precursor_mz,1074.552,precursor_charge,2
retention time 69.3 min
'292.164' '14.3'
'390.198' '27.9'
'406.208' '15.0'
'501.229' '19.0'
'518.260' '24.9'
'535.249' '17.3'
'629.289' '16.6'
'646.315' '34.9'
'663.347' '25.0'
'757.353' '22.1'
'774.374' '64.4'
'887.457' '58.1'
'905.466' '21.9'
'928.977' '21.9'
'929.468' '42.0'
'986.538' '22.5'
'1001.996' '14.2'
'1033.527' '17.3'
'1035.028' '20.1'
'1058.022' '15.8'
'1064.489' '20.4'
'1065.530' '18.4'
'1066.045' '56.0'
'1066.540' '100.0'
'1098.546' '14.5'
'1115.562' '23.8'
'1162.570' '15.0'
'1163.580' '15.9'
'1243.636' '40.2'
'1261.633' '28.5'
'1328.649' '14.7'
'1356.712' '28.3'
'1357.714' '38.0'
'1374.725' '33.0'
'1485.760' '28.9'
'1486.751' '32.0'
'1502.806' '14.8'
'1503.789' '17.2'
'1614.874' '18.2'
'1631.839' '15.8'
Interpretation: YKNEKELQEVIQQQNEK
Estimated confidence: 0.99
Molecular formula: C92H150N26O33 | Calculated mass: 2147.0859 Da | Protein: Sperm-associated antigen 5 (SPAG5, Q96R06) | Location: 1038-1054 | Neutral mass: 2147.089 Da | Order taken from the database: Y1-K2, N15-K17
Explained peaks: b2 292.164 | y3 390.198 | b3 406.208 | y4-NH3 501.229 | y4 518.260 | b4 535.249 | y5-NH3 629.289 | y5 646.315 | b5 663.347 | y6-NH3 757.353 | y6 774.374 | y7 887.457 | b7 905.466 | y15(2+) 928.977 | y8 986.538 | b8 1033.527 | prec-H2O(2+) 1065.530 | prec-NH3(2+) 1066.045 | prec-NH3(2+) M+1 1066.540 | y9-NH3 1098.546 | y9 1115.562 | b9 1162.570 | b9 M+1 1163.580 | y10 1243.636 | b10 1261.633 | y11 1356.712 | b11-NH3 1357.714 | b11 1374.725 | y12 1485.760 | y12 M+1 1486.751 | b12 1502.806

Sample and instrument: Organisms in this study: Homo sapiens and Mus musculus. Peptides were produced with trypsin as the protease. What were the spectra measured on? Q Exactive.